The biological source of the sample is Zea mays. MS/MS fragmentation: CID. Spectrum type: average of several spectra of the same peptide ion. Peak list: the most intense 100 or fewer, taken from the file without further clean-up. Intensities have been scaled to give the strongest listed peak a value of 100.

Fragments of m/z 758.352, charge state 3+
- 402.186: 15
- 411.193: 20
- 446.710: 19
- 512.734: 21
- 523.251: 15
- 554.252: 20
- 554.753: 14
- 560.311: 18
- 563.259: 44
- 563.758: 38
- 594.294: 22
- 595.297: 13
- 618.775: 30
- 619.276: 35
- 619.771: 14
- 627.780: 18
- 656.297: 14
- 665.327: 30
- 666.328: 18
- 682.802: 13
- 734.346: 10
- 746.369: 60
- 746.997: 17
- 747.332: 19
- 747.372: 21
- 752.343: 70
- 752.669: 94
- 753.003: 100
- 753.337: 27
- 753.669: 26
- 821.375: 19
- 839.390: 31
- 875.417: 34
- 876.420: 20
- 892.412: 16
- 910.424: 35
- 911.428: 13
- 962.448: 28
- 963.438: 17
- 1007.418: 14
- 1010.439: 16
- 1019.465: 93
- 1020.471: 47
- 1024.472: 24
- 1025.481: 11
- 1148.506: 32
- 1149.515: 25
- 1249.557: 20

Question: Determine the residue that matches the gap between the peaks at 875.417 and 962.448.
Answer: The two peaks differ by 87.031; this matches serine (S), residue mass 87.032.

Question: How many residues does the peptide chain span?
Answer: 23 residues in total.

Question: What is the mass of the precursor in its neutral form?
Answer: It is 2272.034 Da, since (m/z − 1.00728) × 3 gives that value.

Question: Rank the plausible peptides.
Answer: VHASGAAASSANTEGSEGENWLK
Conf.: secure
Lower-ranked matches: -

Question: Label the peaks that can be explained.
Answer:
560.311: y4
746.369: y6
875.417: y7
962.448: y8
1019.465: y9
1148.506: y10
1249.557: y11
523.251: b6
594.294: b7
665.327: b8
752.343: b9
839.390: b10
910.424: b11
1024.472: b12
512.734: b12++
563.259: b13++
627.780: b14++
656.297: b15++
1007.418: b21++
1010.439: y21-NH3++
734.346: b9-H2O
821.375: b10-H2O
411.193: b10-H2O++
892.412: b11-H2O
446.710: b11-H2O++
554.252: b13-H2O++
618.775: b14-H2O++
619.276: b14-NH3++
554.753: b13-H2O++ iso1
563.758: b13++ iso1
595.297: b7 iso1
619.771: b14-NH3++ iso1
666.328: b8 iso1
747.372: y6 iso1
753.337: b9 iso1
876.420: y7 iso1
911.428: b11 iso1
963.438: y8 iso1
1020.471: y9 iso1
1025.481: b12 iso1
1149.515: y10 iso1